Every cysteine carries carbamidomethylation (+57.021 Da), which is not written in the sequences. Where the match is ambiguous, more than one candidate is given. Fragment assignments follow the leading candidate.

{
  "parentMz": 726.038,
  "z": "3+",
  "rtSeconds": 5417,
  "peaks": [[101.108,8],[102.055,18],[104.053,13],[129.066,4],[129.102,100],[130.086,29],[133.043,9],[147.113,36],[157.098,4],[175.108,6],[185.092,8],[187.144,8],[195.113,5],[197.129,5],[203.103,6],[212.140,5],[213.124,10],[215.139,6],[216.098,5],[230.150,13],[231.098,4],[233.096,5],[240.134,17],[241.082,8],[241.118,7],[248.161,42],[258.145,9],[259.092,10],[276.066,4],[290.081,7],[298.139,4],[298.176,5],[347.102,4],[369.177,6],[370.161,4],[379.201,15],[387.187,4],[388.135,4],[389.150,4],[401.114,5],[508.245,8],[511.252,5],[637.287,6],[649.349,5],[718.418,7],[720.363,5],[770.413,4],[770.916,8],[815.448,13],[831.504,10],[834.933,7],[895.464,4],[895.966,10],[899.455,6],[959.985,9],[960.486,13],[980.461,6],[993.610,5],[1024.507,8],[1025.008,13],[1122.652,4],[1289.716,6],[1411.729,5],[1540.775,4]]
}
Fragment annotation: {"y1 +K": 147.113, "y2 +T": 248.161, "y3 +M": 379.201, "y4 +E": 508.245, "y5 +E": 637.287, "y8 +TLE": 980.461, "y14^2": 815.448, "y15^2 +C": 895.464, "y16^2 +E": 959.985, "y17^2 +E": 1024.507, "b2 +KE": 258.145, "b3 +E": 387.187, "b11^2": 649.349, "b13^2 +LE": 770.413, "b14^2 +E": 834.933, "b15^2 +E": 899.455, "y1-H2O": 129.102, "y1-NH3": 130.086, "b2-H2O": 240.134, "b2-NH3": 241.118, "b3-H2O": 369.177, "b3-NH3": 370.161, "b3-H2O^2": 185.092, "a1": 101.108, "a2": 230.150, "p-NH3^3": 720.363, "int(IT-CO)": 187.144, "int(IT-H2O)": 197.129, "int(IT)": 215.139, "int(EE-CO)": 231.098, "int(MT)": 233.096, "int(EE-H2O)": 241.082, "int(EE)": 259.092, "int(EC)": 290.081, "int(EEE)": 388.135, "Imm-E": 102.055, "Imm-M": 104.053, "Imm-C(cam)": 133.043, "b13^2 13C": 770.916, "y16^2 13C": 960.486, "y17^2 13C": 1025.008}
Peptide call: KEECPAVRLITLEEEMTK (confident, 99%)
Modified residues: only the fixed ones
Calculated mass: 2175.0915 Da
Explained intensity: 80%
Bonds covered: 11 of 17

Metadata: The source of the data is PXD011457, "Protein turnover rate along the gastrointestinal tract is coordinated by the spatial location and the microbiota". Biological source: Mus musculus. Sample conditions: fraction: SAX fraction pH 3. Digested with trypsin. Fragmentation = HCD.